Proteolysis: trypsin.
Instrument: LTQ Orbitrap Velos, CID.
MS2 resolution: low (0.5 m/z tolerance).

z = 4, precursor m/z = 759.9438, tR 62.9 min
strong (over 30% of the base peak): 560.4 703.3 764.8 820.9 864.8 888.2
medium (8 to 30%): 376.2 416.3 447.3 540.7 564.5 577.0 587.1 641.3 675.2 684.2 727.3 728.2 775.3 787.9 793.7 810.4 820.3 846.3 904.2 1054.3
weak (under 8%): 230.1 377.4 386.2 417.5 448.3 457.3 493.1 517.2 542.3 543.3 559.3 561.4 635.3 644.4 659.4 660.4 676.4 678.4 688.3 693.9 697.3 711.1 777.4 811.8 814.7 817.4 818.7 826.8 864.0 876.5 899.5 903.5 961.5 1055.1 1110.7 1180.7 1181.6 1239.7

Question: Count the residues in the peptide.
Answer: A total of 25 residues.

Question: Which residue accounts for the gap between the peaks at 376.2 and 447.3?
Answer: The step is 71.1; alanine (A) has residue mass 71.0 and matches it.

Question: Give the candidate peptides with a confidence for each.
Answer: (tmt)-K(tmt)LAAAAPAPVAEAADDEGLASVLAK(tmt)
ID confidence: high, 99%
Could also be: none in contention

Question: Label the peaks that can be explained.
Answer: y3 (560.4), y2 (447.3), y1 (376.2), b10++ (675.2), b14++ (846.3), b18++ (1054.3), b8++ (577.0), b13++ (810.4), b12++ (775.3), y3 isotope (561.4), y3-H2O (542.3), y6 (817.4), y4 (659.4), b19++ (1110.7), y2 isotope (448.3), y1 isotope (377.4), b15++ (903.5), y4 isotope (660.4)

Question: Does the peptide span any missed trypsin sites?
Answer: 1 (after K1).

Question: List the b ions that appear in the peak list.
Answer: b8, b10, b12, b13, b14, b15, b18 and b19.

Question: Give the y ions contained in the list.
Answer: y1, y2, y3, y4 and y6.